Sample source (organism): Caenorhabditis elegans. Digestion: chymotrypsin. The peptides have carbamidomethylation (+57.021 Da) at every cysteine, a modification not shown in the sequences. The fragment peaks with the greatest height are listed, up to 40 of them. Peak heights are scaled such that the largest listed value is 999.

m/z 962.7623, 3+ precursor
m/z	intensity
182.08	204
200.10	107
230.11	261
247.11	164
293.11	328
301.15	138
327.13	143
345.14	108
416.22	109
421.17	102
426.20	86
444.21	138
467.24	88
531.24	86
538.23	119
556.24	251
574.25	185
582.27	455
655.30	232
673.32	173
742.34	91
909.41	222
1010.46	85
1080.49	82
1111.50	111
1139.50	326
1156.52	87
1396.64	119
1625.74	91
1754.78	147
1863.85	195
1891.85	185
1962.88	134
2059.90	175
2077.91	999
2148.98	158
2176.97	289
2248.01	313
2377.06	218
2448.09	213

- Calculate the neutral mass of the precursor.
  Neutral mass = 3 × (m/z − 1.00728) = 2885.265 Da.

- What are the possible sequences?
  FYRDPTETEKEETGAHADVAEAQEY (0.99)

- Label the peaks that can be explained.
  182.08 = y1, 200.10 = int AQ, 230.11 = int TGA, 293.11 = y2-H2O, 421.17 = y3-H2O, 467.24 = b3, 582.27 = b4, 909.41 = b7, 1010.46 = b8, 1080.49 = b19-NH3++, 1111.50 = a9, 1139.50 = b9, 1396.64 = b11, 1754.78 = b15, 1863.85 = a16, 1891.85 = b16, 1962.88 = b17, 2059.90 = b18-H2O, 2077.91 = b18, 2148.98 = a19, 2176.97 = b19, 2248.01 = b20, 2377.06 = b21, 2448.09 = b22

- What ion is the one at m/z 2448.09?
  The peak at m/z 2448.09 comes from b22, that is, the first 22 residues (FYRDPTETEKEETGAHADVAEA), charge 1+.

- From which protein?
  Small ribosomal subunit protein uS2 (rps-0, P46769), residues 208 to 232.

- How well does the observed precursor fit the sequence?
  +0.8 ppm, based on a calculated m/z of 962.7615.